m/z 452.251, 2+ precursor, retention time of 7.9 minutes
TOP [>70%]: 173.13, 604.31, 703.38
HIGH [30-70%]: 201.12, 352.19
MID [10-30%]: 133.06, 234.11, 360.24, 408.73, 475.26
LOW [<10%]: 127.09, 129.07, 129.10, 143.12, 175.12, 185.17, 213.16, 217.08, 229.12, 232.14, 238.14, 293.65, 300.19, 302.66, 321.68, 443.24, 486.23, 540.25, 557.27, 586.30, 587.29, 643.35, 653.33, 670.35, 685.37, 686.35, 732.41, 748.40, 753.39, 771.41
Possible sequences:
1. SLVEDKGR	99%
PTMs: none
Molecular formula: C37H66N12O14
Calculated mass: 902.4821 Da
Share of listed intensity explained: 82%
Bonds covered: 7 of 7
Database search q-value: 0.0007
Termini: one end was not made by the enzyme
Stretches of unproven order: none
Assignments: [(703.38, "y6"), (173.13, "a2"), (604.31, "y5"), (201.12, "b2"), (352.19, "y6++"), (475.26, "y4"), (360.24, "y3"), (408.73, "y7++"), (300.19, "b3"), (586.30, "y5-H2O"), (232.14, "y2"), (229.12, "internal VE"), (686.35, "y6-NH3"), (175.12, "y1"), (302.66, "y5++"), (293.65, "y5-H2O++"), (185.17, "internal LV-CO"), (213.16, "internal LV"), (685.37, "y6-H2O"), (238.14, "y4++")]

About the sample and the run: The sample was prepared from Desulfofundulus sp. TPOSR. Sample conditions: strain: TPOSR (DSM 110707); genome: GCF_011393055.1; material: cells; treatment: methanol (20 mM) as electron donor; time: mid-exponential phase. Digestion of the proteins employed trypsin. Data were collected with HCD fragmentation on Orbitrap Exploris 480.